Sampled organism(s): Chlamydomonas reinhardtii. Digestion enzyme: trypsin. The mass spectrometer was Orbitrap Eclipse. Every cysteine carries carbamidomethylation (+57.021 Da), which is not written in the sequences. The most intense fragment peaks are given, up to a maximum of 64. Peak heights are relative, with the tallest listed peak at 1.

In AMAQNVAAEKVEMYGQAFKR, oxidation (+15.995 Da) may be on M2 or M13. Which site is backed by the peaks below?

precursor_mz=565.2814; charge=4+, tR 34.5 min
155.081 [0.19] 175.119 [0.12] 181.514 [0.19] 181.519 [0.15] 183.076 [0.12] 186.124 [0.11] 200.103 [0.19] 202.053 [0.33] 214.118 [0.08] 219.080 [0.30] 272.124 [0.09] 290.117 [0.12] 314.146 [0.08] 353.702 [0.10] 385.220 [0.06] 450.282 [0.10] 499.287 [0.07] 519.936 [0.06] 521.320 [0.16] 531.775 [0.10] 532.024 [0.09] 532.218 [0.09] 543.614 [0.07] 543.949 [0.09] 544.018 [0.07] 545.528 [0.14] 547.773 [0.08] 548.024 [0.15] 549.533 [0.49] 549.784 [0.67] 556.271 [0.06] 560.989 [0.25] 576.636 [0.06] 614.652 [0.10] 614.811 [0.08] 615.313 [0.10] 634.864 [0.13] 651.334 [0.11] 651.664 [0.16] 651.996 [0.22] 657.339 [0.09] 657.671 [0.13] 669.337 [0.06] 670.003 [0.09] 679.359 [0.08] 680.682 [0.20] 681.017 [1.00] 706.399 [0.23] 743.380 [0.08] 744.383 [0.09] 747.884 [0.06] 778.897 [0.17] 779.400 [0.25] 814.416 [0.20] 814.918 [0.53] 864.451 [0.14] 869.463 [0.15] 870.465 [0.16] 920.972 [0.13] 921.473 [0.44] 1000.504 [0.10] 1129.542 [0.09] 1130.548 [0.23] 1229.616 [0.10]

Agreement with b2 at 219.080, y18(3+) at 680.682 and y14(2+) at 814.416 is found for M2 but not for M13. AM[Oxidation]AQNVAAEKVEMYGQAFKR, modified at M2.

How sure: confident
Ions assigned:
| m/z | ion |
|---|---|
| 219.080 | b2 |
| 779.400 | y13(2+) iso1 |
| 706.399 | y6 |
| 680.682 | y18(3+) |
| 814.416 | y14(2+) |
| 155.081 | b2-CH4SO |
| 778.897 | y13(2+) |
| 521.320 | y4 |
| 870.465 | y7 iso1 |
| 869.463 | y7 |
| 920.972 | y16(2+) |
| 175.119 | y1 |
| 290.117 | b3 |
| 615.313 | y10(2+) iso1 |
| 450.282 | y3 |
| 353.702 | y6(2+) |
| 1000.504 | y8 |
| 532.218 | b5 |
| 272.124 | int. AAE |
| 1129.542 | y9 |
| 614.811 | y10(2+) |
| 314.146 | int. AQN |
| 743.380 | y12(2+) |